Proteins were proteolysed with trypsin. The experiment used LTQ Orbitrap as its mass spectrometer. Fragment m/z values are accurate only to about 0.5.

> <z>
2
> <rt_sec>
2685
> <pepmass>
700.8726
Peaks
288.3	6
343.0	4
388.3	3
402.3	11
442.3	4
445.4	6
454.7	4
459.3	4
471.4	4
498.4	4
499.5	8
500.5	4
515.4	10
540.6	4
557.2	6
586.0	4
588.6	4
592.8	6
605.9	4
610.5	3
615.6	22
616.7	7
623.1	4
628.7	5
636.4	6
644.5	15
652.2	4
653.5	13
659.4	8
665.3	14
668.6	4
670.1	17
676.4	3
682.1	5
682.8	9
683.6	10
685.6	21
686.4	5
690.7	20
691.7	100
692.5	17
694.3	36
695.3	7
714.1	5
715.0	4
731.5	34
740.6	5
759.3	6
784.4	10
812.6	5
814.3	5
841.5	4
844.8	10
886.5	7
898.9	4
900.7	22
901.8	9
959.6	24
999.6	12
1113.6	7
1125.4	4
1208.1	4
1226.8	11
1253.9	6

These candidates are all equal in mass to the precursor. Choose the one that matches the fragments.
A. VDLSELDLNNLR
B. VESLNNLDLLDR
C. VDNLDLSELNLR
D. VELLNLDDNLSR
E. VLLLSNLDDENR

C = VDNLDLSELNLR. The counts of b and y ions that match are 5 for A, 1 for B, 14 for C, 2 for D and 1 for E.

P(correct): 0.99
Annotation:
y2 288.3
y3 402.3
y4 515.4
y5 644.5
y6 731.5
y8 959.6
b4 442.3
b8 886.5
b9 999.6
b10 1113.6
b11 1226.8
y4-NH3 498.4
b6-NH3 653.5
precursor-H2O++ 691.7